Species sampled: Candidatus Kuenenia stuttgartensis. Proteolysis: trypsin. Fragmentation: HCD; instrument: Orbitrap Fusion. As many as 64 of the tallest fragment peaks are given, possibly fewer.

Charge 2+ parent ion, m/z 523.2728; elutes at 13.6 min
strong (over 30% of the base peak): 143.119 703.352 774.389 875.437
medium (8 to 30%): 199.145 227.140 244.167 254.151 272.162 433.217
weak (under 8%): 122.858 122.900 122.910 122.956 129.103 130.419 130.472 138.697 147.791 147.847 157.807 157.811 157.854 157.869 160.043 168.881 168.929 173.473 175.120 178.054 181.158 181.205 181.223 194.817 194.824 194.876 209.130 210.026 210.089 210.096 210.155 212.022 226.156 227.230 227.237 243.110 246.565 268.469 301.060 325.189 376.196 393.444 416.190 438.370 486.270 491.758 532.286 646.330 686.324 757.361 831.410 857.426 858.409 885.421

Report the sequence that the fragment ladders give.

For the precursor at m/z 523.2728 in charge state 2+, the neutral mass is 1044.531 Da.

y-ion ladder, read starting at the C-terminus, from H2O plus a proton (19.018):
y1 175.120: +156.102 = R
y 376.196: +201.076 = a gap that may be N + S (this step gives no order)
y 433.217: +57.021 = G
y 532.286: +99.069 = V
y 646.330: +114.044 = N
y 703.352: +57.022 = G
y 774.389: +71.037 = A
y 875.437: +101.048 = T
Last y ion to whole peptide (MH+): 170.10 = L/I with the terminal +57.02

Together the steps give [+57.0215]-LTAGNVG{201.076}R, with each open stretch written as its mass. L = Leu or Ile.

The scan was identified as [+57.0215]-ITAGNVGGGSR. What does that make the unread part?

The gap of 201.076 is GGS, calculated 201.075.
The whole peptide comes to 1044.531 Da, against 1044.531 measured.

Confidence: fairly confident
Explained peaks:
y1 +R	175.120
y4 +GGS	376.196
y5 +G	433.217
y6 +V	532.286
y7 +N	646.330
y8 +G	703.352
y9 +A	774.389
y10 +T	875.437
b2 +[+57.0215]-IT	272.162
y5-NH3	416.190
y8-NH3	686.324
y9-NH3	757.361
y10-H2O	857.426
y10-NH3	858.409
b2-H2O	254.151
b3-H2O	325.189
a1	143.119
a2	244.167
int AGN	243.110